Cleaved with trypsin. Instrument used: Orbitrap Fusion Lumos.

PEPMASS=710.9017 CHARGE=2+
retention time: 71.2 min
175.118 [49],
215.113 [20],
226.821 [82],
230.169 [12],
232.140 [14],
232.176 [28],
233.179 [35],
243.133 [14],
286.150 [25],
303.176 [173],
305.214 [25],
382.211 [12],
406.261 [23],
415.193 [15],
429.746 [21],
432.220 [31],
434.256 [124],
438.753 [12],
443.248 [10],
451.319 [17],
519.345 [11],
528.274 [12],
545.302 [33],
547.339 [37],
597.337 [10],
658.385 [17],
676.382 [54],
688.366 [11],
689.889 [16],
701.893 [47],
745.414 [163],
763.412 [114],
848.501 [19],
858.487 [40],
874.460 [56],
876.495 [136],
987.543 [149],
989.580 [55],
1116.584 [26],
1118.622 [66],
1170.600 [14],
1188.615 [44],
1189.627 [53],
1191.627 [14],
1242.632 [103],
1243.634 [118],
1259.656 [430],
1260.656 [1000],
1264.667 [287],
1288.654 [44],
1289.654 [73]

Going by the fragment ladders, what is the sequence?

Neutral precursor mass: 1419.789 Da, from m/z 710.9017 at charge 2+.

Reading the y ions from the C-terminus, with water plus a proton (19.018) as the start:
y1 175.118: +156.100 = R
y2 232.140: +57.022 = G
y3 303.176: +71.036 = A
y4 432.220: +129.044 = E
y5 545.302: +113.082 = L/I
y6 658.385: +113.083 = L/I
y7 745.414: +87.029 = S
y8 874.460: +129.046 = E
y9 987.543: +113.083 = L/I
Subtract the last y ion from the whole peptide (MH+): 433.25 = E with the terminal +304.21

The b series goes from the N-terminus, and its starting value is a proton (1.007):
b1 434.256: +433.249 = E with the terminal +304.21
b2 547.339: +113.083 = L/I
b3 676.382: +129.043 = E
b4 763.412: +87.030 = S
b5 876.495: +113.083 = L/I
b6 989.580: +113.085 = L/I
b7 1118.622: +129.042 = E
What remains between the final b ion and the whole peptide (MH+, less water)? 284.16 = a gap (could be Q + R, in either order)

Match = [+304.2071]-EIESIIEAGR, mass (calc.) = 1419.789 Da. Telling L from I takes more than these masses.

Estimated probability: 99%
Peaks accounted for:
175.118: y_1
232.140: y_2
303.176: y_3
432.220: y_4
545.302: y_5
658.385: y_6
745.414: y_7
874.460: y_8
987.543: y_9
434.256: b_1
547.339: b_2
676.382: b_3
763.412: b_4
876.495: b_5
989.580: b_6
1118.622: b_7
215.113: y_2-NH3
286.150: y_3-NH3
415.193: y_4-NH3
528.274: y_5-NH3
858.487: b_5-H2O
406.261: a_1
519.345: a_2
848.501: a_5
701.893: precursor-H2O^2+
443.248: int. IESI
305.214: whole tag